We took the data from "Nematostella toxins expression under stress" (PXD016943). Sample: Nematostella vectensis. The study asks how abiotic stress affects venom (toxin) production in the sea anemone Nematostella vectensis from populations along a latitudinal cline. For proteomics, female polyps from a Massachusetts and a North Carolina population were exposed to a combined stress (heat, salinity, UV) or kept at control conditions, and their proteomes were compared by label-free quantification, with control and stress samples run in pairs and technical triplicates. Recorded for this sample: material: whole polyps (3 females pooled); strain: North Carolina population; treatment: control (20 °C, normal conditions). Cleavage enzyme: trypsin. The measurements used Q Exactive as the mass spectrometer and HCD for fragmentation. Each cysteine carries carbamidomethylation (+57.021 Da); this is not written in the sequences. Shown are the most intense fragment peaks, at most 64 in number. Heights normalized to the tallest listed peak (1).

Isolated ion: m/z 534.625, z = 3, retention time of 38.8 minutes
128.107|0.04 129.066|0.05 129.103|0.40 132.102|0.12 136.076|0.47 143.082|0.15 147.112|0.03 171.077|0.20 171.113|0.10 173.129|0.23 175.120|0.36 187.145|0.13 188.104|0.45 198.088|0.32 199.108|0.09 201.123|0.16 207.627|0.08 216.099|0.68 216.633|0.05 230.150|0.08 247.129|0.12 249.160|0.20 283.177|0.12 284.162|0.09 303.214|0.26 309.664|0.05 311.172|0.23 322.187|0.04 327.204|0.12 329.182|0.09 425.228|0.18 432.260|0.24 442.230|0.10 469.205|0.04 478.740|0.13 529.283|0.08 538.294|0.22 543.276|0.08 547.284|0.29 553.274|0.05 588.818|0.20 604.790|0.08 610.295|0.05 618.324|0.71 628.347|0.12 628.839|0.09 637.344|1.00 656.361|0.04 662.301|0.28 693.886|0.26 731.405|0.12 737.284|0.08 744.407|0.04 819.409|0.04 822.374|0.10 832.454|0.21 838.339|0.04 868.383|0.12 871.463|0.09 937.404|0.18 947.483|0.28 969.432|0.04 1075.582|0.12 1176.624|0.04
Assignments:
mz,ion
637.344,y11^2+
618.324,y5
216.099,b2
188.104,a2
175.120,y1
198.088,b2-18
547.284,y4
947.483,y8
303.214,y2
693.886,y12^2+
432.260,y3
311.172,b3-18
538.294,y9^2+
832.454,y7
588.818,y10^2+
425.228,y11^3+
1075.582,y9
327.204,int(PTK)
628.347,y11-18^2+
731.405,y6
442.230,int(PTKD)
171.113,int(PT-28)
871.463,b8
199.108,int(PT)
329.182,b3
230.150,int(TK)
543.276,int(PTKDT)
529.283,y4-18
207.627,y3-18^2+
216.633,y3^2+
309.664,y5^2+
1176.624,y10
656.361,int(PTKDTI)
744.407,y13^2+
Potential peptides:
1. NTLPTKDTIADEKR (prob. 99%)
Chemical formula: C67H116N20O25; Calculated monoisotopic mass: 1600.8420 Da; Explained intensity: 65%; Bond coverage: 13 of 13; Measured neutral mass: 1600.853 Da; Residues whose order the peaks leave open: none